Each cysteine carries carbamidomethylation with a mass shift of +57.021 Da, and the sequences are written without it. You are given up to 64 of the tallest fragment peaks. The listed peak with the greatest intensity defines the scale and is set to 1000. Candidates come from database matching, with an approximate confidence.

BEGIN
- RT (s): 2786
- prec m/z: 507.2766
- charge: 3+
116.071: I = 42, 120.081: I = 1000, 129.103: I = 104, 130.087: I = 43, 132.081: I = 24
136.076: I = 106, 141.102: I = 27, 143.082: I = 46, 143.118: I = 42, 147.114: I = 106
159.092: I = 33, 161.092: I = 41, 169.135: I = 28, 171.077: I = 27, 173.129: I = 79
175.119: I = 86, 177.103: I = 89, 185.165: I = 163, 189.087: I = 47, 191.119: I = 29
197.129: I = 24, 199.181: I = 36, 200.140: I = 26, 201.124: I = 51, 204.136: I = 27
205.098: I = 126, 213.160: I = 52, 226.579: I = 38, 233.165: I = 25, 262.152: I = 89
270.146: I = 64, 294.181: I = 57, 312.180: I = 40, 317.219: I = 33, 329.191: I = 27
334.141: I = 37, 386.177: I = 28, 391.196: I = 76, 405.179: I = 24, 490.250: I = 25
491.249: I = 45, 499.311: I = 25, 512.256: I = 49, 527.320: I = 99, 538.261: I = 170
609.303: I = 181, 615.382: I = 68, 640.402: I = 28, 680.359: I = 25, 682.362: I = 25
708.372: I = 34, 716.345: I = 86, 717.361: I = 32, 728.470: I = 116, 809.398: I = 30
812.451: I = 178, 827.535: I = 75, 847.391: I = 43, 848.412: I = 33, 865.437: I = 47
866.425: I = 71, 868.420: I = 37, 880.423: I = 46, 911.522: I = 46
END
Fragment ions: 175.119 is y1 +R; 262.152 is y2 +S; 391.196 is y3 +Q(+0.98); 538.261 is y4 +F; 609.303 is y5 +A; 708.372 is y6 +V; 880.423 is y8 +GD; 527.320 is b5; 640.402 is b6 +L; 812.451 is b8 +GD; 911.522 is b9 +V; 120.081 is Imm-F
Proposed peptide: KGDLLLGDVAFQ(+0.98)SR
Estimated probability: 0.99
Modifications: deamidation on Q12 | Theoretical neutral mass: 1518.8042 Da | Error: +2.5 ppm | Share of listed intensity explained: 44% | Backbone bonds with an ion: 8 of 13 | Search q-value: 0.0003 | Neutral mass: 1518.808 Da | Order not fixed by the main ion series: K1-L5, G7-D8

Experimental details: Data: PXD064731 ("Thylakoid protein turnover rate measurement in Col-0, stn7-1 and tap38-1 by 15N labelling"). Origin (species): Arabidopsis thaliana. The sample: strain: Col-0; genotype: wild type; treatment: 15N metabolic labelling. Digestion: trypsin. Peptides were fragmented with HCD and the spectra were recorded on Orbitrap Exploris 240.